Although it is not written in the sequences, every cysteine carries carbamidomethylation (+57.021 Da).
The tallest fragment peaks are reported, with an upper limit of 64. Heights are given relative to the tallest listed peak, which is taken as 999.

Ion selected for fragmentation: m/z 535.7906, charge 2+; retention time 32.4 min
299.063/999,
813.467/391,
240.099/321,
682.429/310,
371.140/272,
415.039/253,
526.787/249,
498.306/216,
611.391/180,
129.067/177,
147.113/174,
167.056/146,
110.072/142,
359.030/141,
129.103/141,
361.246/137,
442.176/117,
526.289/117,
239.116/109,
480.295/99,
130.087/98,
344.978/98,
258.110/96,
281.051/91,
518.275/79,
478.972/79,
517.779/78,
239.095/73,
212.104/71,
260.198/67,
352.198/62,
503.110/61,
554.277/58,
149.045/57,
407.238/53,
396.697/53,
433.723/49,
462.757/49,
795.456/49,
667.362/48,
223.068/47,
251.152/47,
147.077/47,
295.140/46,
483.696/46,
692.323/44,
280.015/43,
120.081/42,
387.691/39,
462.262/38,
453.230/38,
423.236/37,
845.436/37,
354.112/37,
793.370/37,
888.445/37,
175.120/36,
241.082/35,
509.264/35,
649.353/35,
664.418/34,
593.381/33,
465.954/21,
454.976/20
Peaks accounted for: y_1 +K = 147.113 | y_2 +L = 260.198 | y_3 +T = 361.246 | y_4 +H = 498.306 | y_5 +L = 611.391 | y_6 +A = 682.429 | y_7 +M = 813.467 | y_7++ = 407.238 | b_2 +Q(+0.98)Q = 258.110 | y_1-H2O = 129.103 | y_1-NH3 = 130.087 | y_4-H2O = 480.295 | y_5-H2O = 593.381 | y_6-H2O = 664.418 | y_7-H2O = 795.456 | y_8-H2O++ = 462.262 | y_8-NH3++ = 462.757 | b_2-H2O = 240.099 | b_2-NH3 = 241.082 | b_3-H2O = 371.140 | b_4-H2O = 442.176 | b_6-H2O = 692.323 | b_7-H2O = 793.370 | p-H2O++ = 526.787 | internal HT = 239.116 | internal LH = 251.152 | internal LHT = 352.198 | internal ALHT = 423.236 | internal MALH = 453.230 | imm H = 110.072
Match: Q(+0.98)QMALHTLK 0.90; else QQ(+0.98)MALHTLK 0.05
The site of the modification is ambiguous.
Molecular formula: C46H79N13O14S | Backbone bonds with an ion: 7 of 8 | Source protein: Spermatogenesis-associated protein 20 (SPATA20, Q8TB22) | Location: 294-302 | Taxon: Homo sapiens

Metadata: In terms of species, the sample is from Homo sapiens. Fragmentation method: HCD.